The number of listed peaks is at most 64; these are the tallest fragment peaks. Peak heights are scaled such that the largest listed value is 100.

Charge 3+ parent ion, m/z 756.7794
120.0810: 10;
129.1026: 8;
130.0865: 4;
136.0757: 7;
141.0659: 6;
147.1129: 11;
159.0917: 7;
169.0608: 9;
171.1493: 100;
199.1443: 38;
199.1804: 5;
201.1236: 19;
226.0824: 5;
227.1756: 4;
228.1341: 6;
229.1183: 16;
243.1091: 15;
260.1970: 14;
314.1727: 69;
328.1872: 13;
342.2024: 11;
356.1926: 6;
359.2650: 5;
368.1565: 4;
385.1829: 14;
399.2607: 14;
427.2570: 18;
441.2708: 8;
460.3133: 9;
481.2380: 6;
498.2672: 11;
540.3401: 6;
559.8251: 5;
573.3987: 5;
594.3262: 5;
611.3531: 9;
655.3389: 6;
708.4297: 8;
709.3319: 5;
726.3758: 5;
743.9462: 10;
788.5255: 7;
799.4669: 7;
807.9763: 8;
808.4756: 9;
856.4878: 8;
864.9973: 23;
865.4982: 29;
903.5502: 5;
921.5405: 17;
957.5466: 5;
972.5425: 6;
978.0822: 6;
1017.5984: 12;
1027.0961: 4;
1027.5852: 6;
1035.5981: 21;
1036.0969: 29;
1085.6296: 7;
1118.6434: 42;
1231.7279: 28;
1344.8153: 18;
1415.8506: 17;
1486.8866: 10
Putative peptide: VVDLLNQAALITNDSKITVLK (0.99)
Monoisotopic mass: 2267.3100 Da | Error: +2.8 ppm | Bonds covered: 18 of 20 | Protein: Symplekin (SYMPK, Q92797) | Residues: 36-56 | Precursor neutral mass: 2267.316 Da | Order not shown by the fragments: S15-K16
Fragment assignments: 129.1026 y1-H2O, 130.0865 y1-NH3, 147.1129 y1, 171.1493 a2, 199.1443 b2, 199.1804 int LL-CO, 201.1236 int TV, 227.1756 int LL, 228.1341 int LN, 229.1183 int DL, 243.1091 int NQ, 260.1970 y2, 314.1727 b3, 328.1872 int VDL, 342.2024 int DLL, 356.1926 int LNQ, 359.2650 y3, 385.1829 int NQAA, 399.2607 a4, 427.2570 b4, 441.2708 int VDLL, 460.3133 y4, 540.3401 b5, 559.8251 y10 2+, 573.3987 y5, 708.4297 y13 2+, 743.9462 y14 2+, 788.5255 y7, 799.4669 y15-NH3 2+, 807.9763 y15 2+, 808.4756 y15 2+ 13C, 856.4878 y16-NH3 2+, 864.9973 y16 2+, 865.4982 y16 2+ 13C, 903.5502 y8, 921.5405 y17 2+, 978.0822 y18 2+, 1017.5984 y9, 1035.5981 y19 2+, 1036.0969 y19 2+ 13C, 1118.6434 y10, 1231.7279 y11, 1344.8153 y12, 1415.8506 y13, 1486.8866 y14

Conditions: Sample origin: Homo sapiens. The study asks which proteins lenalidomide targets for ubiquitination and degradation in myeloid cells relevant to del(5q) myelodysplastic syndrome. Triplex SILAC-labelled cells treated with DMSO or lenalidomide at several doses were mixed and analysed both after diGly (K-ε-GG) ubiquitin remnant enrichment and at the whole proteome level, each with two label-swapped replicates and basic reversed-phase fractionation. Recorded for this sample: extract: whole proteome; method: triplex SILAC (light/medium/heavy), basic reversed-phase fractionation, Q Exactive; silac mix: light DMSO, medium lenalidomide 1 uM, heavy lenalidomide 10 uM; fraction: 07. The digest was prepared with trypsin. Fragmentation by HCD.